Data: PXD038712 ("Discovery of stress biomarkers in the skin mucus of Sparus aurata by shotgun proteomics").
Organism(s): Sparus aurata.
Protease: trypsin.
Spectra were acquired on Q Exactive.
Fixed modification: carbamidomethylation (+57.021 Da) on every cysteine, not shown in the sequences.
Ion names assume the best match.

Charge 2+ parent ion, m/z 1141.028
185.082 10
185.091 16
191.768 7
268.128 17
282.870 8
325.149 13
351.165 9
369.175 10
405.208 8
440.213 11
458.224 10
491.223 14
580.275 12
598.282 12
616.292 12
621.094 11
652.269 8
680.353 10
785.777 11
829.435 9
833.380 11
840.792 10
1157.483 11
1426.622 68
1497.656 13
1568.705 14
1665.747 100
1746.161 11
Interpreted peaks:
m/z 405.208: y3
m/z 1157.483: y11
m/z 1426.622: y14
m/z 1497.656: y15
m/z 1568.705: y16
m/z 1665.747: y17
m/z 833.380: y17++
m/z 616.292: b7
m/z 325.149: b4-H2O
m/z 598.282: b7-H2O
m/z 185.091: int PS
m/z 458.224: int PSTTA
Candidate peptides: {"SAPSTTAPAAPTASSSSSETSTER": 0.90}
Modified residues: none
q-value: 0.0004
Protein match: UV excision repair protein RAD23 (RAD23B, A0A671VE17)
Species: Sparus aurata
Precursor neutral mass: 2280.041 Da
Termini: one end was not made by the enzyme